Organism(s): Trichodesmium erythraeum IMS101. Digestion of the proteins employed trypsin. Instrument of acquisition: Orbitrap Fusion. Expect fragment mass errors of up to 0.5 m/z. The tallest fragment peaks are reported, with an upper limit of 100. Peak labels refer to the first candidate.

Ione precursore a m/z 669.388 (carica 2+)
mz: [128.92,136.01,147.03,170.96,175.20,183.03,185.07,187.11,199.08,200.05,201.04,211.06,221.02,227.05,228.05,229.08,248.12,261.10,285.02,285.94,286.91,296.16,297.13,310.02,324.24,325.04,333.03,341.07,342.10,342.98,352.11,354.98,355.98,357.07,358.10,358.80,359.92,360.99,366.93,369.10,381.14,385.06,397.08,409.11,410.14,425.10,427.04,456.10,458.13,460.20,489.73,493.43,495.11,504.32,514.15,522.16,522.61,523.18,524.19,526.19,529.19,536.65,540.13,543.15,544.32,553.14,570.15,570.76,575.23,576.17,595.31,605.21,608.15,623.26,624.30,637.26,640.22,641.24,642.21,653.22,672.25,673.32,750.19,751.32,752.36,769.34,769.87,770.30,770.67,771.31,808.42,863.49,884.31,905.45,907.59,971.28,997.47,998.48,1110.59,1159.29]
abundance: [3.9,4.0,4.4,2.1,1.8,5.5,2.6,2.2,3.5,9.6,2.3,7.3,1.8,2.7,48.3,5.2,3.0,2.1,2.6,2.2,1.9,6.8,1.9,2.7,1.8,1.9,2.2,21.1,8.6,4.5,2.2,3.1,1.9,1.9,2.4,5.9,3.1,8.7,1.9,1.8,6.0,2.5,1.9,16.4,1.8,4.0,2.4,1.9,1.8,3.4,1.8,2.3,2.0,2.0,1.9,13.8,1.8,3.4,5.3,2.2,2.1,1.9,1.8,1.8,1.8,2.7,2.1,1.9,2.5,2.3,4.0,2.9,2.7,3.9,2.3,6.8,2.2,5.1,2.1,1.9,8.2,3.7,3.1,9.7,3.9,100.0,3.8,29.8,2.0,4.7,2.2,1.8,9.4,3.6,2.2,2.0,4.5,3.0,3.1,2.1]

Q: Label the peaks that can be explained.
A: 147.03 (y1+); 200.05 (a2+); 211.06 (b2-NH3+); 228.05 (b2+); 248.12 (y2+); 341.07 (b3+); 360.99 (y3+); 460.20 (y4+); 575.23 (y5+); 672.25 (y6+); 673.32 (y6+ isotope); 751.32 (y7-H2O+); 769.34 (y7+); 884.31 (y8+); 997.47 (y9+); 998.48 (y9+ isotope); 1110.59 (y10+)

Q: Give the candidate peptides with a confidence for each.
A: INLLDPPDVITK
Probability correct: 99%

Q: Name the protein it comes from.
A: Tryptophan--tRNA ligase (trpS, Q10VR7), residues 210 to 221.